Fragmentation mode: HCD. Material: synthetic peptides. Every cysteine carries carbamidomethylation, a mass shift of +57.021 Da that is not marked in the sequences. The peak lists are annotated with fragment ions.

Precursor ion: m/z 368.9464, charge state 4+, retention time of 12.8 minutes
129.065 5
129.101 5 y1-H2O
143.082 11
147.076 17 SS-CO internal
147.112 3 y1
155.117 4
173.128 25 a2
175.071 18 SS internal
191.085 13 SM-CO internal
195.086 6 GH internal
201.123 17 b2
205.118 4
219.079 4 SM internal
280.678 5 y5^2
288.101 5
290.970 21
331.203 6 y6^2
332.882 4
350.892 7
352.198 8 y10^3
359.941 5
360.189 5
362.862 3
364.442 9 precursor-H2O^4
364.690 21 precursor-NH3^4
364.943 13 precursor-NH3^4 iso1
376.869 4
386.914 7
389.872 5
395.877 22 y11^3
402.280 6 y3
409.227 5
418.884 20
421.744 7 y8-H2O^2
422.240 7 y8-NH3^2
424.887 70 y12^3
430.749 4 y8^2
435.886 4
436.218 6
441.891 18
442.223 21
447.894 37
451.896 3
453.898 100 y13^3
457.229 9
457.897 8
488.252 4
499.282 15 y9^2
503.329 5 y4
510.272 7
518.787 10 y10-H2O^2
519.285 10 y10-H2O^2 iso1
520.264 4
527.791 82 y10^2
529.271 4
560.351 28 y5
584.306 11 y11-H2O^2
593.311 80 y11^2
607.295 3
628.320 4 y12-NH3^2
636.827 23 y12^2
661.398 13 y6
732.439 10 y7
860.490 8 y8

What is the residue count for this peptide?
Residue count: 14.

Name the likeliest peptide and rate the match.
LSSMGHQATGTVRK
Probability: 99%
Runners-up: nothing close

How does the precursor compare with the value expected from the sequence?
The calculated m/z comes out at 368.9464, for an error of 0.0 ppm.

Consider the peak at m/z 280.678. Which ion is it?
Assignment for m/z 280.678: y5^2, i.e. the last 5 residues (GTVRK), charge 2+.

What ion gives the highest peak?
Ion y13^3 is the peak at m/z 453.898: the last 13 residues (SSMGHQATGTVRK), charge 3+.

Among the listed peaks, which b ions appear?
b2.